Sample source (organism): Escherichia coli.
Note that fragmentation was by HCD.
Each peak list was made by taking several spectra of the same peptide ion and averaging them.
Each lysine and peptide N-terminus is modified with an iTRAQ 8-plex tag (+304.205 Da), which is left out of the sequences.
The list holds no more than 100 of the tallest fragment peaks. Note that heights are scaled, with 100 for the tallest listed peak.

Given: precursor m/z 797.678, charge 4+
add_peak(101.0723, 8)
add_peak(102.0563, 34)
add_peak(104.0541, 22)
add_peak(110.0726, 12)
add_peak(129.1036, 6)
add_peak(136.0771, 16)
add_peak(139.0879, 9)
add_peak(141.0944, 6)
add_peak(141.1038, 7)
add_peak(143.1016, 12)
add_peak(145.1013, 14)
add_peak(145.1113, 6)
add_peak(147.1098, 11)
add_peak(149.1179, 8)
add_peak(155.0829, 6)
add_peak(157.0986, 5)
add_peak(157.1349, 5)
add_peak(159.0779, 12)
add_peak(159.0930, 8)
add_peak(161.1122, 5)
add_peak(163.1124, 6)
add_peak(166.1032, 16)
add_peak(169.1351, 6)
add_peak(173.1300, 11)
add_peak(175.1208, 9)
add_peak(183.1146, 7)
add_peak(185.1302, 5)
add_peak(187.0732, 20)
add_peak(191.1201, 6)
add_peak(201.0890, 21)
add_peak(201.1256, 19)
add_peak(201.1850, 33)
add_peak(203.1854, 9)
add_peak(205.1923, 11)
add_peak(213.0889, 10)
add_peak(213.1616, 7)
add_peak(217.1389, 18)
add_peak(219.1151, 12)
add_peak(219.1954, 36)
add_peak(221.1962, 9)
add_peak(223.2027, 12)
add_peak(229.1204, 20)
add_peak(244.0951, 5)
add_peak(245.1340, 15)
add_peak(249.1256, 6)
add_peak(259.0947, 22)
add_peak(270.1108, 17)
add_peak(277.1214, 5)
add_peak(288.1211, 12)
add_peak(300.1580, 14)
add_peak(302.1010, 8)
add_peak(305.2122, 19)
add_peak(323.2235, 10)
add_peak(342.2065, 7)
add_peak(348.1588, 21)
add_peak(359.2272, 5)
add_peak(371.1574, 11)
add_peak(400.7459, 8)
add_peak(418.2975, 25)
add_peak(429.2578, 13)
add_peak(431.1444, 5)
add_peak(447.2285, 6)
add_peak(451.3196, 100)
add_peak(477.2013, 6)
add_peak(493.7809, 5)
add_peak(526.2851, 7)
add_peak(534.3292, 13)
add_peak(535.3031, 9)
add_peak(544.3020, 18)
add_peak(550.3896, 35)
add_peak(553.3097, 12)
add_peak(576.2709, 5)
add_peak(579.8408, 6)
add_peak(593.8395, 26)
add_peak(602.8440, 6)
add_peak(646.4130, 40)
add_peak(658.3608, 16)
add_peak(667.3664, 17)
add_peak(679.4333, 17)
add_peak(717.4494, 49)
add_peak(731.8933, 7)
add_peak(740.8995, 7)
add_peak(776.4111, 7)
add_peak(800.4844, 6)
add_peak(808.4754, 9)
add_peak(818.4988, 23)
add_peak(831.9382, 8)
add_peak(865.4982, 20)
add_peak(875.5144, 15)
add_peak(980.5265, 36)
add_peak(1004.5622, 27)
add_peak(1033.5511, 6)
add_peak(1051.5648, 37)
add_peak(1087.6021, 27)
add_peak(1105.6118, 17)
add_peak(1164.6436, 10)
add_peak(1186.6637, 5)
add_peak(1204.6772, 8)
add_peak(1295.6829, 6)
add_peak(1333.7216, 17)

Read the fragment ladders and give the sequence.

A precursor at m/z 797.678 with charge 4+ means a neutral mass of 3186.683 Da.

In the y series, reading runs from the C-terminus and begins at water plus a proton (19.018):
y1 451.3196: +432.3018 = K(+304.21)
y2 550.3896: +99.0700 = V
y3 679.4333: +129.0437 = E
y4 808.4754: +129.0421 = E
y5 865.4982: +57.0228 = G
y6 980.5265: +115.0283 = maybe D
y7 1051.5648: +71.0383 = A
y8 1164.6436: +113.0788 = L/I
y9 1295.6829: +131.0393 = M
Whole peptide (MH+) minus the last y ion: 1892.01 = a gap of unknown composition

Series: b; read from: N-terminus; start: a proton (1.007):
b1 418.2975: +417.2902 = L/I with the terminal +304.21
b3 646.4130: +228.1155 = possibly D + L/I, or E + V
b4 717.4494: +71.0364 = A
b5 818.4988: +101.0494 = T
b6 875.5144: +57.0156 = G
b7 1004.5622: +129.0478 = E
b8 1105.6118: +101.0496 = T
b9 1204.6772: +99.0654 = V
b10 1333.7216: +129.0444 = E

Between the cleavages of b 1333.7216 and y 1295.6829, by the precursor mass: 559.29 = a gap of unknown composition

What the steps support is L{228.1155}ATGETVE{559.29}MLA{115.0283}GEEVK; they leave the rest open. Mass does not tell L from I, so L stands for either.

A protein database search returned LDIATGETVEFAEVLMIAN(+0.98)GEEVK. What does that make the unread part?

The gap of 228.1155 is DI, calculated 228.111.
The gap of 559.29 is FAEVL, calculated 559.301.
The gap of 115.0283 is N(+0.98), calculated 115.027.
The peptide's calculated mass is 3186.683 Da.

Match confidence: firm
Matched peaks: [(102.0563, "immonium E"), (104.0541, "immonium M"), (244.0951, "int AN(+0.98)G"), (270.1108, "int TGE-H2O"), (288.1211, "int TGE"), (300.1580, "int DIA"), (302.1010, "int N(+0.98)GE"), (305.2122, "intact tag"), (342.2065, "int EVL"), (348.1588, "int EFA"), (418.2975, "b1"), (429.2578, "int LMIA"), (431.1444, "int N(+0.98)GEE"), (447.2285, "int VEFA"), (451.3196, "y1"), (477.2013, "int EFAE"), (526.2851, "y7++"), (550.3896, "y2"), (646.4130, "b3"), (679.4333, "y3"), (717.4494, "b4"), (800.4844, "b5-H2O"), (808.4754, "y4"), (818.4988, "b5"), (865.4982, "y5"), (875.5144, "b6"), (980.5265, "y6"), (1004.5622, "b7"), (1033.5511, "y7-H2O"), (1051.5648, "y7"), (1087.6021, "b8-H2O"), (1105.6118, "b8"), (1164.6436, "y8"), (1186.6637, "b9-H2O"), (1204.6772, "b9"), (1295.6829, "y9"), (1333.7216, "b10")]